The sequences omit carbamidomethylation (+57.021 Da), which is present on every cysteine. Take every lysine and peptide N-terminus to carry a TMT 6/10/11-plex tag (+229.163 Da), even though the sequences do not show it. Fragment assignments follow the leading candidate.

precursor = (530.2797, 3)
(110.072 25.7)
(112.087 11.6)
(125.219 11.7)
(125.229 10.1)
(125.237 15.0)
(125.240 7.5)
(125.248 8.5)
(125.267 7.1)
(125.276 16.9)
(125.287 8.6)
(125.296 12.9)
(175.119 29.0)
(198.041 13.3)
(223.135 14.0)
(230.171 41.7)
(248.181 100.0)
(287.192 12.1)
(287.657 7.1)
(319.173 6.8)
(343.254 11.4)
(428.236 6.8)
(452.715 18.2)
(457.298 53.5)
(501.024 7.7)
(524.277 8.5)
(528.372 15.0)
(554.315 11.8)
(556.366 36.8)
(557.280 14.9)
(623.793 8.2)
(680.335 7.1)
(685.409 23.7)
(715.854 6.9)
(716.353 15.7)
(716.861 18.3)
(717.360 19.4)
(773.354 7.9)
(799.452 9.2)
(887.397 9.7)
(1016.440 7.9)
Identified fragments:
- y1 +R, 175.119
- y3²⁺ +NR, 223.135
- y4²⁺ +E, 287.657
- y7²⁺ +NSE, 452.715
- y10²⁺ +NVE, 623.793
- b1 +I, 343.254
- b2 +N, 457.298
- b3 +V, 556.366
- b4 +E, 685.409
- b5 +N, 799.452
- y3-NH3, 428.236
- y4-NH3, 557.280
- y6-NH3, 773.354
- y7-NH3, 887.397
- y8-NH3, 1016.440
- a3, 528.372
- prec-H2O³⁺, 524.277
- immonium R-NH3, 112.087
- cleaved tag, 230.171
Sequences that fit:
* INVENSEENRR [very high]
Elemental formula: C61[13C]4H110N21[15N]O24
Calculated monoisotopic mass: 1587.8168 Da
Precursor mass error: +0.3 ppm
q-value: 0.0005
Observed mass: 1587.817 Da

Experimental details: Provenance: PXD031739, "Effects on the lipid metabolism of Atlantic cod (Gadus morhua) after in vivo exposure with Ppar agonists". The sample was taken from Gadus morhua. The sample: material: liver. Enzymatic digestion was performed using trypsin. Spectra were recorded on Q Exactive using HCD fragmentation.